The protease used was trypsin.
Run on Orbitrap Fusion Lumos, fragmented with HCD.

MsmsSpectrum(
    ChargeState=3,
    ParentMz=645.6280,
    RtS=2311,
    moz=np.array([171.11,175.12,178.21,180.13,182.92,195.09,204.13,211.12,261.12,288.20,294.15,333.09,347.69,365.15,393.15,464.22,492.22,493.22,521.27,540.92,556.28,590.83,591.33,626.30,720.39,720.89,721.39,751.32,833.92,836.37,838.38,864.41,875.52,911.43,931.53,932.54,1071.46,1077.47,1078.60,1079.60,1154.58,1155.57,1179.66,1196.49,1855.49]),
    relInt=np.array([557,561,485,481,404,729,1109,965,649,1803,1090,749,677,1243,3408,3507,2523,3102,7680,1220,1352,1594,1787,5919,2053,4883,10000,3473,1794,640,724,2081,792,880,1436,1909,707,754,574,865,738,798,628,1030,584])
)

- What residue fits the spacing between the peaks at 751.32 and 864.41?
  The step is 113.09; leucine or isoleucine (L/I) has residue mass 113.08 and matches it.

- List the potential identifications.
  1. GHVFNALGDC(cam)LDDPGYGK | 99%

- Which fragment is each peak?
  {"521.27": "y5", "626.30": "b6", "751.32": "y7", "864.41": "y8", "204.13": "y2", "294.15": "b3", "1196.49": "y11", "911.43": "b9", "333.09": "internal GDC(cam)", "195.09": "b2", "1071.46": "b10", "171.11": "internal LG"}

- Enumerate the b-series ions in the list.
  b2, b3, b6, b9 and b10.

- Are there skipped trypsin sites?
  None were missed.

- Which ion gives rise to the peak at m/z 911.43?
  m/z 911.43: b9, the first 9 residues (GHVFNALGD), charge 1+.

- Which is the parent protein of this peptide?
  ATP synthase subunit beta (atpD, A0R200), residues 96 to 113.